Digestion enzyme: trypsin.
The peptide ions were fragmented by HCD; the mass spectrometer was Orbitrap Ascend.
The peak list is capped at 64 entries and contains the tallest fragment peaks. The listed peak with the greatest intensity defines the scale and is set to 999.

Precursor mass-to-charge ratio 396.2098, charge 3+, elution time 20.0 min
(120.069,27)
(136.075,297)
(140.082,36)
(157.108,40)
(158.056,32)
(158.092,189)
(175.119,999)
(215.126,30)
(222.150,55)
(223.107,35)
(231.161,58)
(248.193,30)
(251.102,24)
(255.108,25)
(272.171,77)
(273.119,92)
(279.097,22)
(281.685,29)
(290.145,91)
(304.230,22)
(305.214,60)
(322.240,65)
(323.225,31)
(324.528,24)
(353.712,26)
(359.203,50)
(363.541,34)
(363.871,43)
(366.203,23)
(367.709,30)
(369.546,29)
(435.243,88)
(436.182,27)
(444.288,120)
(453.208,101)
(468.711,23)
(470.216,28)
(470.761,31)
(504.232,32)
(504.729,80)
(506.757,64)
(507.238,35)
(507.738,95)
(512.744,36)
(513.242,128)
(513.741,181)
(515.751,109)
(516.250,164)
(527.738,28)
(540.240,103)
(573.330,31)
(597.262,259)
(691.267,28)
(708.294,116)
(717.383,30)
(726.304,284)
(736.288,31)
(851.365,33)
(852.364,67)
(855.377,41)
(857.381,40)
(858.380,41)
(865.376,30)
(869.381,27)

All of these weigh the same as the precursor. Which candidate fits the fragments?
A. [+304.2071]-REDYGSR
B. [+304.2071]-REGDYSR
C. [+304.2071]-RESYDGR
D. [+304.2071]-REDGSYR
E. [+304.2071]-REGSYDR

Pick E, [+304.2071]-REGSYDR. b and y ion matches: 5 for A, 6 for B, 5 for C, 5 for D and 9 for E.

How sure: near certain, 99%
Assigned peaks: 175.119 -> y1, 290.145 -> y2, 453.208 -> y3, 540.240 -> y4, 597.262 -> y5, 726.304 -> y6, 231.161 -> b1^2+, 367.709 -> b4^2+, 506.757 -> b6^2+, 157.108 -> y1-18, 158.092 -> y1-17, 273.119 -> y2-17, 436.182 -> y3-17, 708.294 -> y6-18, 573.330 -> b2-17, 717.383 -> b4-17, 223.107 -> int SY-28, 251.102 -> int SY, 279.097 -> int YD, 136.075 -> Imm-Y, 305.214 -> tag ion